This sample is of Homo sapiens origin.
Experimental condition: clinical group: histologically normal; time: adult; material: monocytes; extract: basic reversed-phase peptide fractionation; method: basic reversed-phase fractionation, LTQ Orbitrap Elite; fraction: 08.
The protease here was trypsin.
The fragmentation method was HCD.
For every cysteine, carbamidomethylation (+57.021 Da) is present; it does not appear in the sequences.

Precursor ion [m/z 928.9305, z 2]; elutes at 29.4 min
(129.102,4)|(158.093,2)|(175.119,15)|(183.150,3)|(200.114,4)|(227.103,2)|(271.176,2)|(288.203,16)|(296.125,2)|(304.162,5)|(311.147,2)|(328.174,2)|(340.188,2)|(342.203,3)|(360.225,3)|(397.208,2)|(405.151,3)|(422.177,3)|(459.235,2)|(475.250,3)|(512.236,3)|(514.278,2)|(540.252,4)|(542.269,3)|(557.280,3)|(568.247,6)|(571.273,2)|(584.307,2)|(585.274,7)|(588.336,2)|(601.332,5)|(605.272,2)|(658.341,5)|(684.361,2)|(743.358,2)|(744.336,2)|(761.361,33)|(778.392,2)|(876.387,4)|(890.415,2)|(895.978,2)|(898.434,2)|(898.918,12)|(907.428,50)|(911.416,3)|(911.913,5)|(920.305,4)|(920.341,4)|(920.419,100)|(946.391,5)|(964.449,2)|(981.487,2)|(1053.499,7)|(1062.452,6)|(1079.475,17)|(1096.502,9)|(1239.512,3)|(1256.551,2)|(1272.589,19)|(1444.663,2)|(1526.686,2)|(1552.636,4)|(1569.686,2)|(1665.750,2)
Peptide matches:
- (+43.01)-RQQEPLGEDCPSELR (prob. 99%)
Formula: C74H121N25O29S | Calculated mass: 1855.8483 Da | Mass error: -1.0 ppm | Bonds covered: 9 of 14 | Protein: Mixed lineage kinase domain-like protein (MLKL, Q8NB16) | Residues whose order the peaks leave open: Q3-E4, P5-L6, G7-E8, P11-E13
Matched peaks:
158.093	y1-NH3
175.119	y1
200.114	b1
227.103	int EP
271.176	y2-NH3
288.203	y2
311.147	b2-NH3
328.174	b2
340.188	int EPL
397.208	int EPLG
512.236	int PLGED
557.280	a4
568.247	b4-NH3
584.307	y5-NH3
585.274	b4
601.332	y5
743.358	y6-H2O
744.336	y6-NH3
761.361	y6
778.392	b6-NH3
876.387	y7
920.419	parent-NH3²⁺
964.449	b8-NH3
1062.452	y9
1079.475	b9-NH3
1096.502	b9
1239.512	b10-NH3
1272.589	y11
1552.636	b13-NH3